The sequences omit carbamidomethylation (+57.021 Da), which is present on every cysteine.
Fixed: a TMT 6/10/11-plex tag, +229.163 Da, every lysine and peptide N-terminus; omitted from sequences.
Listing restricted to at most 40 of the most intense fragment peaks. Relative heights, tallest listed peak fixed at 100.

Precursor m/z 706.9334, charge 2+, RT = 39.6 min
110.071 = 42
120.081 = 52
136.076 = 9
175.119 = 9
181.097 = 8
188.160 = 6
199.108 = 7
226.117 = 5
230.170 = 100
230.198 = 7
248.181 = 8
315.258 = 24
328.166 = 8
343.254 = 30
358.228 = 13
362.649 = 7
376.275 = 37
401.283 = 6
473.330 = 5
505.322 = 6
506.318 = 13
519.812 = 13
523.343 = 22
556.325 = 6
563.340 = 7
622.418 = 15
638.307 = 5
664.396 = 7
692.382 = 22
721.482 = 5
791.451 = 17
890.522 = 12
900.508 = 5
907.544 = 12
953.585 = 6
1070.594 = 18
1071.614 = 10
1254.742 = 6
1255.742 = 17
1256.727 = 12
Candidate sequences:
1) IYGEVVFK - 99%
Elemental formula: C63[13C]8H111N11[15N]2O16; Calculated monoisotopic mass: 1411.8481 Da; Explained intensity: 61%; Cleavages seen: 7 of 7; Source protein: Neurexin-3 (NRXN3, Q9Y4C0); Protein's organism: Homo sapiens; Order not shown by the fragments: none
Marked peaks:
120.08: F immonium
136.08: Y immonium
230.17: cleaved tag
315.26: a1
343.25: b1
376.28: y1
506.32: b2
523.34: y2
563.34: b3
622.42: y3
692.38: b4
721.48: y4
791.45: b5
890.52: b6
907.54: y6

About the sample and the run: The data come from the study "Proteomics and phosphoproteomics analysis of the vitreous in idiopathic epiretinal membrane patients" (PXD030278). Sample source (organism): Homo sapiens. The study characterizes the vitreous proteome and phosphoproteome of patients with idiopathic epiretinal membrane, compared with patients with idiopathic macular hole as controls, to find fibrosis-related biomarkers and therapeutic targets. Samples were TMT-labelled and pooled, with parallel reaction monitoring used for verification. Experimental condition: material: vitreous humor. Protease: trypsin. Mass spectrometer: Orbitrap Exploris 480. Fragmentation method: HCD.